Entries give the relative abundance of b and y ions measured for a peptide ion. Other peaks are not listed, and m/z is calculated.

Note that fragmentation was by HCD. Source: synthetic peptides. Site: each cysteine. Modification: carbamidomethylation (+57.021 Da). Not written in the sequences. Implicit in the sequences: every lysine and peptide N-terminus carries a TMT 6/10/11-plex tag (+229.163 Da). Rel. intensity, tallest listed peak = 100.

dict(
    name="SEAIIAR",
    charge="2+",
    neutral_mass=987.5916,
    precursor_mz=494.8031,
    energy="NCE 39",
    mz=[175.119, 246.156, 317.202, 359.240, 446.245, 472.324, 517.282, 543.361, 630.366, 672.404, 743.450, 814.487],
    intensity=[100, 6, 7, 5, 20, 5, 63, 19, 93, 7, 32, 15],
    label=["y1", "y2", "b1", "y3", "b2", "y4", "b3", "y5", "b4", "y6", "b5", "b6"]
)

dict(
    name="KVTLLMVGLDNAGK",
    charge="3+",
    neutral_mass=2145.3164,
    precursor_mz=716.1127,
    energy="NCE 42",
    mz=[294.218, 343.752, 376.276, 394.276, 433.297, 450.818, 504.334, 507.360, 572.880, 587.428, 618.377, 622.414, 650.925, 686.497, 733.404, 764.980, 846.488, 900.628, 903.510, 1002.578, 1013.712, 1133.619, 1144.753, 1300.843],
    intensity=[5, 8, 20, 58, 34, 88, 19, 100, 36, 8, 22, 6, 6, 5, 14, 2, 3, 12, 12, 4, 12, 1, 4, 1],
    label=["b1^2", "b2^2", "y1", "b3^2", "y2", "b4^2", "y3", "b5^2", "b6^2", "b1", "y4", "b7^2", "b8^2", "b2", "y5", "b10^2", "y6", "b4", "y7", "y8", "b5", "y9", "b6", "b8"]
)

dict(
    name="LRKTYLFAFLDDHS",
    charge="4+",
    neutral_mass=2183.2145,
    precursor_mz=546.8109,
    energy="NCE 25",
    mz=[243.109, 358.136, 367.161, 411.941, 460.964, 473.163, 484.643, 533.666, 571.360, 586.247, 609.703, 648.045, 726.461, 733.315, 799.995, 804.352],
    intensity=[10, 25, 4, 4, 8, 3, 16, 13, 8, 5, 90, 100, 6, 5, 5, 4],
    label=["y2", "y3", "y6^2", "b6^3", "b7^3", "y4", "b8^3", "b9^3", "b10^3", "y5", "b11^3", "b12^3", "b8^2", "y6", "b9^2", "y7"]
)

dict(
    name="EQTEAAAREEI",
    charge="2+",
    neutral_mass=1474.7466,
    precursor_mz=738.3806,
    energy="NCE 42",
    mz=[132.102, 359.213, 487.271, 543.791, 588.319, 617.325, 672.833, 688.362, 717.362, 759.400, 788.399, 859.436, 888.442, 930.473, 989.490, 1117.548],
    intensity=[13, 81, 49, 33, 39, 37, 17, 23, 100, 43, 91, 74, 24, 33, 21, 24],
    label=["y1", "b1", "b2", "b8^2", "b3", "y5", "b10^2", "y6", "b4", "y7", "b5", "b6", "y8", "b7", "y9", "y10"]
)

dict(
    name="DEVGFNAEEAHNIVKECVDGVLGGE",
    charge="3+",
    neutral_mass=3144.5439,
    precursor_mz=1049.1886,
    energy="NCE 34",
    mz=[148.060, 205.082, 262.103, 345.197, 375.187, 474.240, 573.308, 630.330, 714.833, 771.855, 777.398, 828.397, 877.931, 891.441, 962.478, 963.501, 1056.560, 1091.521, 1121.081, 1201.097, 1220.563, 1291.600, 1308.144, 1336.655, 1391.704, 1428.659, 1490.772],
    intensity=[8, 12, 7, 27, 14, 28, 24, 25, 37, 70, 27, 27, 11, 100, 36, 5, 7, 24, 6, 6, 39, 44, 10, 8, 8, 4, 8],
    label=["y1", "y2", "y3", "b1", "y4", "b2", "b3", "b4", "b11^2", "b12^2", "b5", "b13^2", "b14^2", "b6", "b7", "y16^2", "b15^2", "b8", "b16^2", "b17^2", "b9", "b10", "b19^2", "b20^2", "y11", "b11", "y12"]
)

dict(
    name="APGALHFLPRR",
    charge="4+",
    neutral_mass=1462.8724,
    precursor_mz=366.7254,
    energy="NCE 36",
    mz=[175.119, 214.640, 271.182, 275.833, 301.207, 313.528, 344.716, 388.734, 398.260, 413.246, 428.273, 455.282, 469.788, 505.306, 526.319, 533.817, 541.357, 582.343, 639.403, 688.425],
    intensity=[49, 9, 8, 24, 100, 1, 33, 1, 5, 38, 19, 78, 8, 3, 54, 8, 9, 2, 10, 13],
    label=["y1", "y3^2", "y4^2", "y6^3", "b1", "y7^3", "y5^2", "b6^2", "b2", "y6^2", "y3", "b3", "y7^2", "y8^2", "b4", "y9^2", "y4", "y10^2", "b5", "y5"]
)

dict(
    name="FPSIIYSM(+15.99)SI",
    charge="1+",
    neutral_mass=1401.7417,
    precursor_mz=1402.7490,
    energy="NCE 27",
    mz=[377.239, 453.201, 474.291, 561.323, 616.265, 674.407, 729.349, 787.492, 950.555, 1026.518, 1037.587, 1184.622, 1271.654],
    intensity=[51, 3, 4, 14, 7, 63, 5, 100, 68, 46, 39, 22, 17],
    label=["b1", "y4", "b2", "b3", "y5", "b4", "y6", "b5", "b6", "y9", "b7", "b8", "b9"]
)